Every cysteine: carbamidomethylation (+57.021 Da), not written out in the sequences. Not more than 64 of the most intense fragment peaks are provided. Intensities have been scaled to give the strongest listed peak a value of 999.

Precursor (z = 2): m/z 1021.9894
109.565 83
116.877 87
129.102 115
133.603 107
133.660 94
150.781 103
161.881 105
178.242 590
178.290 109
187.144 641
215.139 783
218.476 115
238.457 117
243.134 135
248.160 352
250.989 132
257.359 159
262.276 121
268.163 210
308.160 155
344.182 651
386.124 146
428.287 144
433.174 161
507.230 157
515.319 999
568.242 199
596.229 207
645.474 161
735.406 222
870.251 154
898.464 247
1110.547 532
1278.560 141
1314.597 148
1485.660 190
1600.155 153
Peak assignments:
129.102  y(1)-H2O+
187.144  a(2)+
215.139  b(2)+
243.134  int(IE)
248.160  y(2)+
268.163  int(PAV)
344.182  b(3)+
433.174  int(PDYG)
515.319  y(5)+
735.406  y(7)+
898.464  y(8)+
1110.547  y(10)+
1485.660  y(13)+
Possible sequences:
  TIELTCSQPDYGYPAVTK (prob. 90%)
Modifications: only the fixed ones; Formula: C90H139N21O31S; Calculated mass: 2041.9667 Da; Mass error: -1.2 ppm; Share of listed intensity explained: 59%; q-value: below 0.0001

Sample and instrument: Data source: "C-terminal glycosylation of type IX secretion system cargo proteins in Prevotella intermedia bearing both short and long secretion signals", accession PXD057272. In terms of species, the sample is from Prevotella intermedia ATCC 25611 = DSM 20706. The proteins were cleaved with trypsin. Data were collected on Orbitrap Fusion Lumos.